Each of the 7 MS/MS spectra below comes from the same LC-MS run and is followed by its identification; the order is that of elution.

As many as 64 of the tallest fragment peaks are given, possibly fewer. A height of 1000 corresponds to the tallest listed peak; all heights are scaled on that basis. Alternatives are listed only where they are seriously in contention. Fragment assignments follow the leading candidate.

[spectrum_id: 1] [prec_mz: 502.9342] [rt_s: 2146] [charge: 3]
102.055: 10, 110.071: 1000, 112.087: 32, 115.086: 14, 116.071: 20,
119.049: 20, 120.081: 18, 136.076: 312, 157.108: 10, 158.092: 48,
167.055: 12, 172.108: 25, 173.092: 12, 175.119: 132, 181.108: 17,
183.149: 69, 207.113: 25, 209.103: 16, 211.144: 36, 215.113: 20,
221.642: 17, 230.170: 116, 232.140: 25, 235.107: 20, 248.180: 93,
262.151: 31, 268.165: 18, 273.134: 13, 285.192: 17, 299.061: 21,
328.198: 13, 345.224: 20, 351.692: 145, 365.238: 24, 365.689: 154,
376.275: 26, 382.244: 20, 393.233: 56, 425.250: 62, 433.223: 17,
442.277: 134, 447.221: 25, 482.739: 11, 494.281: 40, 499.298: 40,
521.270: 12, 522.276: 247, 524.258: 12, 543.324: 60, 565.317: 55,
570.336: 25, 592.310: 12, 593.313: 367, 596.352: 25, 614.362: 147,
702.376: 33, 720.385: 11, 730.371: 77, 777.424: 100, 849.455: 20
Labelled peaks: 175.119 [y1], 232.140 [y2], 345.224 [y3], 442.277 [y4], 221.642 [y4++], 543.324 [y5], 614.362 [y6], 777.424 [y7], 393.233 [b1], 522.276 [b2], 593.313 [b3], 730.371 [b4], 365.689 [b4++], 447.221 [b5++], 482.739 [b6++], 157.108 [y1-H2O], 158.092 [y1-NH3], 215.113 [y2-NH3], 328.198 [y3-NH3], 425.250 [y4-NH3], 596.352 [y6-H2O], 524.258 [b7-H2O++], 365.238 [a1], 494.281 [a2], 565.317 [a3], 702.376 [a4], 173.092 [internal AT], 181.108 [internal AH-CO], 183.149 [internal PL-CO], 207.113 [internal YA-CO], 209.103 [internal AH], 211.144 [internal PL], 235.107 [internal YA], 268.165 [internal PLG], 102.055 [E immonium], 110.071 [H immonium], 112.087 [R-NH3 immonium], 136.076 [Y immonium], 230.170 [tag ion]
Putative peptide: (tmt)-YEAHYATPLGR
Match confidence: firm
Could also be: none
Protein match: 40S ribosomal protein S8 (RPS8, A0A669EAC5)
Protein positions: 158-168

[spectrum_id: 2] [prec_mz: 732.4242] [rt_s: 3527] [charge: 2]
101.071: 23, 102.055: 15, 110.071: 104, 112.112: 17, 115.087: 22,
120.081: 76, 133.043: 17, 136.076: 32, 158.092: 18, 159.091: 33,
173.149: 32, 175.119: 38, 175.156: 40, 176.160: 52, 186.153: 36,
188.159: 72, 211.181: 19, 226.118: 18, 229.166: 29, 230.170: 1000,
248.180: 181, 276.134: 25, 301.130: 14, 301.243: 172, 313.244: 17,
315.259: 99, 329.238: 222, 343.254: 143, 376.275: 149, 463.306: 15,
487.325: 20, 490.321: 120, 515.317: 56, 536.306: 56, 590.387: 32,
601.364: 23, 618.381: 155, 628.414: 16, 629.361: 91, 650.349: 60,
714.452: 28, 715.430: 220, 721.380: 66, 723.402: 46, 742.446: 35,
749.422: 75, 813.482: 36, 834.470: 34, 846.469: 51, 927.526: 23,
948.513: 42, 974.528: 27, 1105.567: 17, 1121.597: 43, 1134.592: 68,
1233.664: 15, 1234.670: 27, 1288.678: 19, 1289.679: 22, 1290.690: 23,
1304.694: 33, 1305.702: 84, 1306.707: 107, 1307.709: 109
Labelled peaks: 376.275 [y1], 715.430 [y4], 1121.597 [y7], 343.254 [b1], 490.321 [b2], 618.381 [b3], 749.422 [b4], 846.469 [b5], 974.528 [b6], 315.259 [a1], 590.387 [a3], 101.071 [Q immonium], 120.081 [F immonium], 230.170 [tag ion]
Putative peptide: (tmt)-IFQMPQNK(tmt)
Match confidence: firm
Could also be: none

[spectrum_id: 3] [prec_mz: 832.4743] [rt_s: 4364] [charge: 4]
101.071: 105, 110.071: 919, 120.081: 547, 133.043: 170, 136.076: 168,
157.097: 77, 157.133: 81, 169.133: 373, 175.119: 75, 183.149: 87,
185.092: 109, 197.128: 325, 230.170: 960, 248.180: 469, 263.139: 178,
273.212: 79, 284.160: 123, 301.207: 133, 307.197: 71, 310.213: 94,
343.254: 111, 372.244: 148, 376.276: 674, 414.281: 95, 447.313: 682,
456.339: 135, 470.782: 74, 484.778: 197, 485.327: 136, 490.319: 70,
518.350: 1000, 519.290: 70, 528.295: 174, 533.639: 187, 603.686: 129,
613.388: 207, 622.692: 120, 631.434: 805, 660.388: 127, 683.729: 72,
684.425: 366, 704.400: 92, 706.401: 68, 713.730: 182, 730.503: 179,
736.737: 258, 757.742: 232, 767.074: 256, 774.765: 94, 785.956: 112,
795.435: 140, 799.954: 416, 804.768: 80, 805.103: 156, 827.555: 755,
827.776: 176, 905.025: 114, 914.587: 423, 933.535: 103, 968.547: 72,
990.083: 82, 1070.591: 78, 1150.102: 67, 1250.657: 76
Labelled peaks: 376.276 [y1], 447.313 [y2], 518.350 [y3], 631.434 [y4], 730.503 [y5], 827.555 [y6], 414.281 [y6++], 914.587 [y7], 301.207 [b1], 372.244 [b2], 485.327 [b3], 613.388 [b4], 684.425 [b5], 968.547 [b7], 484.778 [b7++], 528.295 [b8++], 799.954 [b11++], 533.639 [b11+++], 905.025 [b13++], 603.686 [b13+++], 933.535 [b14++], 622.692 [b14+++], 990.083 [b15++], 660.388 [b15+++], 713.730 [b16+++], 1150.102 [b17++], 767.074 [b17+++], 804.768 [b18+++], 519.290 [b8-H2O++], 273.212 [a1], 157.097 [internal SP-CO], 169.133 [internal PV-CO], 185.092 [internal SP], 197.128 [internal PV], 284.160 [internal SPV], 310.213 [internal PVL], 101.071 [Q immonium], 110.071 [H immonium], 120.081 [F immonium], 133.043 [C(cam) immonium], 230.170 [tag ion], 805.103 [b18+++ 13C]
Putative peptide: (tmt)-AALQAFHSEGK(tmt)PIGLC(cam)C(cam)ISPVLAAK(tmt) at M+1
Match confidence: firm
Could also be: none
Protein match: Zgc:162944 (zgc:162944, A0A669F5Y5)
Protein positions: 149-173

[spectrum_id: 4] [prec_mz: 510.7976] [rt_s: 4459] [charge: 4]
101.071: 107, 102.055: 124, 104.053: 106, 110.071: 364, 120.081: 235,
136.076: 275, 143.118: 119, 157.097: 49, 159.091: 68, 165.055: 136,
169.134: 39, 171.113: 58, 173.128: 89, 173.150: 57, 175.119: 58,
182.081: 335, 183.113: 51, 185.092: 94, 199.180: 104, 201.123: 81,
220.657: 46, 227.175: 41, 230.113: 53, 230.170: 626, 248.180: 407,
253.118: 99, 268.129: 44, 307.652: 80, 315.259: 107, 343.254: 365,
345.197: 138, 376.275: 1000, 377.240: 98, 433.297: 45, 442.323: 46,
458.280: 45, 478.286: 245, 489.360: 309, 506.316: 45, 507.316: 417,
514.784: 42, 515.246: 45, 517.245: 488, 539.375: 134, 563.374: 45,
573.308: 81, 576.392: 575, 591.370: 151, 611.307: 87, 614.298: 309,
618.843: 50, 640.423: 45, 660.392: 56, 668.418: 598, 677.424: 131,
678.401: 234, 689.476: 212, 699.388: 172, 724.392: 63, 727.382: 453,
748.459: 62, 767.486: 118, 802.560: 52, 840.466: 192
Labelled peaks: 376.275 [y1], 507.316 [y2], 677.424 [y4], 748.459 [y5], 377.240 [b1], 478.286 [b2], 591.370 [b3], 678.401 [b4], 660.392 [b4-H2O], 563.374 [a3], 515.246 [internal PSTTQ], 101.071 [Q immonium], 104.053 [M immonium], 120.081 [F immonium], 230.170 [tag ion]
Putative peptide: (tmt)-FTISPSTTQVAGIMK(tmt) at M+1
Match confidence: firm
Could also be: none
Protein match: F-actin-capping protein subunit alpha (CAPZA2, I3J7S5)
Protein positions: 186-200

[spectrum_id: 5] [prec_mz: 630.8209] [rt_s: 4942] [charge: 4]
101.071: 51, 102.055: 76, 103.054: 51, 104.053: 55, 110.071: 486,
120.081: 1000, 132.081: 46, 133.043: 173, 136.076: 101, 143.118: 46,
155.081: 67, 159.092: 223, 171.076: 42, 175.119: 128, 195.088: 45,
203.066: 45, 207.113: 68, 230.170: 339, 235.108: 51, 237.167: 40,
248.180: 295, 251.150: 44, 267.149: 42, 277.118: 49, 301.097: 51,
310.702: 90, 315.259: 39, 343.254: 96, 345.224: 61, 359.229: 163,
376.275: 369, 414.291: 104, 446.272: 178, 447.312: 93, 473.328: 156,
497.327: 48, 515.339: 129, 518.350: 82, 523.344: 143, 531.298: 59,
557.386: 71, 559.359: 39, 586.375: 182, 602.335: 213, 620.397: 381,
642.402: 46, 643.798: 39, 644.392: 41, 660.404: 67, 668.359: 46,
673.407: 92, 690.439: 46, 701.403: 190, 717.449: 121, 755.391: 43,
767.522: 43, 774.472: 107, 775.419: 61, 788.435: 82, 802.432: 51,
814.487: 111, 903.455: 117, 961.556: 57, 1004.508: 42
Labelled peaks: 376.275 [y1], 523.344 [y2], 620.397 [y3], 310.702 [y3++], 717.449 [y4], 359.229 [y4++], 774.472 [y5], 343.254 [b1], 414.291 [b2], 515.339 [b3], 586.375 [b4], 673.407 [b5], 788.435 [b6], 903.455 [b7], 1004.508 [b8], 497.327 [b3-H2O], 315.259 [a1], 155.081 [internal GP], 203.066 [internal SD], 207.113 [internal SF-CO], 235.108 [internal SF], 277.118 [internal FE], 102.055 [E immonium], 120.081 [F immonium], 133.043 [C(cam) immonium], 230.170 [tag ion]
Putative peptide: (tmt)-LATASDDTC(cam)ASFFEGPPFK(tmt) at M+1
Match confidence: firm
Could also be: none
Protein match: WD repeat domain 1 (WDR1, I3KX23)
Protein positions: 162-180

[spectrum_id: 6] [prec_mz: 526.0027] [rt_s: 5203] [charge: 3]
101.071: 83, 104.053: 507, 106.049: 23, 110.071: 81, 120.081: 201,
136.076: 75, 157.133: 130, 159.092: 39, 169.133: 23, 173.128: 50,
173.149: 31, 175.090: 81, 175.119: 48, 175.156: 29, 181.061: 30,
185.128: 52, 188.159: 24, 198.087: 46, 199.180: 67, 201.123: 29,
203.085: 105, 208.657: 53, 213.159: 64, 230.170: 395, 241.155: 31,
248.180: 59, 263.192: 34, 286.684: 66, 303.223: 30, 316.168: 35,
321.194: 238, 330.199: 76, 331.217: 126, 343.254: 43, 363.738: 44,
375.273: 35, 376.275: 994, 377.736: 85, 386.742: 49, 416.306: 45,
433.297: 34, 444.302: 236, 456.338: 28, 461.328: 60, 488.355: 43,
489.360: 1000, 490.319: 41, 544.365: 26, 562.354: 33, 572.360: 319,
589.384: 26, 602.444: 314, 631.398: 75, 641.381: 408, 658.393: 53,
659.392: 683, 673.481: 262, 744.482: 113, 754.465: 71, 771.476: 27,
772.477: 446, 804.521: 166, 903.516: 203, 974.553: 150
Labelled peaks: 376.275 [y1], 489.360 [y2], 602.444 [y3], 673.481 [y4], 804.521 [y5], 331.217 [b1], 444.302 [b2], 572.360 [b3], 659.392 [b4], 772.477 [b5], 903.516 [b6], 974.553 [b7], 641.381 [b4-H2O], 754.465 [b5-H2O], 303.223 [a1], 416.306 [a2], 544.365 [a3], 631.398 [a4], 744.482 [a5], 157.133 [internal AI-CO], 173.128 [internal SI-CO], 175.090 [internal MA-CO], 185.128 [internal AI], 201.123 [internal SI], 203.085 [internal MA], 316.168 [internal IMA], 101.071 [Q immonium], 104.053 [M immonium], 230.170 [tag ion]
Putative peptide: (tmt)-TIQSIMAIIK(tmt)
Match confidence: firm
Could also be: none
Protein match: Guanine nucleotide-binding protein G(i) subunit alpha-2 (GNAI2, A0A669BFV8)
Protein positions: 89-98

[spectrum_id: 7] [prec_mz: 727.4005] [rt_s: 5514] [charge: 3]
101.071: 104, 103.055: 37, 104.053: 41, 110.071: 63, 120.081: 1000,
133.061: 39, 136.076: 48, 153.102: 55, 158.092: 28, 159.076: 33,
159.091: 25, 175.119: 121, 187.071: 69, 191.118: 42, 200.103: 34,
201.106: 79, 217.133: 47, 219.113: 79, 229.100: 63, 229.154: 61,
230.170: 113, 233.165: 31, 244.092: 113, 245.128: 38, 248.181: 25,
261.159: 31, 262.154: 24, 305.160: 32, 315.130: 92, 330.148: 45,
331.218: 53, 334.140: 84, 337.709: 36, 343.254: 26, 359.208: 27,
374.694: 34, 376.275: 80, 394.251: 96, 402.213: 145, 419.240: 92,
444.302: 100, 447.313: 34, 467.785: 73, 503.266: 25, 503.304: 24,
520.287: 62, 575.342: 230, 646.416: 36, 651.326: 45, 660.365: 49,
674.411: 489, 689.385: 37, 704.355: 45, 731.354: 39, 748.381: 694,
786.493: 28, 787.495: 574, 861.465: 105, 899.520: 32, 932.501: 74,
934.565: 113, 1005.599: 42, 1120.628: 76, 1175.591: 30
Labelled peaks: 175.119 [y1], 419.240 [y3], 520.287 [y4], 651.326 [y5], 748.381 [y6], 374.694 [y6++], 861.465 [y7], 932.501 [y8], 1175.591 [y10], 331.218 [b1], 444.302 [b2], 575.342 [b3], 674.411 [b4], 787.495 [b5], 934.565 [b6], 1005.599 [b7], 1120.628 [b8], 158.092 [y1-NH3], 305.160 [y2-NH3], 402.213 [y3-NH3], 503.266 [y4-NH3], 731.354 [y6-NH3], 646.416 [a4], 159.076 [internal AD-CO], 187.071 [internal AD], 191.118 [internal FA-CO], 200.103 [internal QA], 201.106 [internal PM-CO], 217.133 [internal PF-CO], 219.113 [internal FA], 229.100 [internal PM], 233.165 [internal LF-CO], 244.092 [internal DQ], 245.128 [internal PF], 261.159 [internal LF], 315.130 [internal ADQ], 330.148 [internal PMT], 334.140 [internal FAD], 101.071 [Q immonium], 104.053 [M immonium], 120.081 [F immonium], 230.170 [tag ion]
Putative peptide: (tmt)-TIMVLFADQAIPMTPFR
Match confidence: firm
Could also be: none
Protein match: Filamin A (flna, I3KN85)
Protein positions: 849-865

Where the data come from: In terms of species, the sample is from Oreochromis niloticus niloticus. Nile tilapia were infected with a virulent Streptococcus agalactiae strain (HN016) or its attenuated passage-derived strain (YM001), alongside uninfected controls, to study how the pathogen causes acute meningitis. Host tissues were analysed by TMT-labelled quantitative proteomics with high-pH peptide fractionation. Tissue lysis in urea/SDS, reduction, alkylation, trypsin digestion, TMT labelling, pooling, high-pH reversed-phase fractionation, then nanoLC C18 with Q Exactive MS/MS (m/z 350-1300). Conditions of this sample: fraction: 10. Digestion enzyme: trypsin. Spectra were recorded on Q Exactive using HCD fragmentation.